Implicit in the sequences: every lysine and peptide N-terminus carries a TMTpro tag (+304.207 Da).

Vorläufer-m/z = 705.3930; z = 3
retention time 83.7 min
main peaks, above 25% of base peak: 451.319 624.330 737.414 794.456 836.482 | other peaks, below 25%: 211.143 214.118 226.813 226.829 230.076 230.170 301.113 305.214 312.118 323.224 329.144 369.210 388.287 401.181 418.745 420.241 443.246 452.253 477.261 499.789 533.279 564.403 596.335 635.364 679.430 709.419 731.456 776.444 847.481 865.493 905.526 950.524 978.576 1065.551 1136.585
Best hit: DGFIVNDALADDLK
Reliability: confident, 99%
Modifications: only the fixed ones
Precursor mass error: +0.9 ppm
Explained intensity: 82%
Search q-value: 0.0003
Order not fixed by the main ion series: none
Annotated peaks:
b4	737.414
y1	451.319
b3	624.330
b5	836.482
y4	794.456
y2	564.403
y5	865.493
internal-VND	329.144
y3	679.430
internal-ND	230.076
b7	1065.551
internal-NDA	301.113
b8	1136.585
a3	596.335
whole tag	305.214
a4	709.419
internal-VN	214.118
y6	978.576
b1	420.241
b2	477.261
b6	950.524
y4-H2O	776.444
y5-H2O	847.481

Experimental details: Proteolysis: trypsin. Analysis was carried out on Orbitrap Fusion Lumos.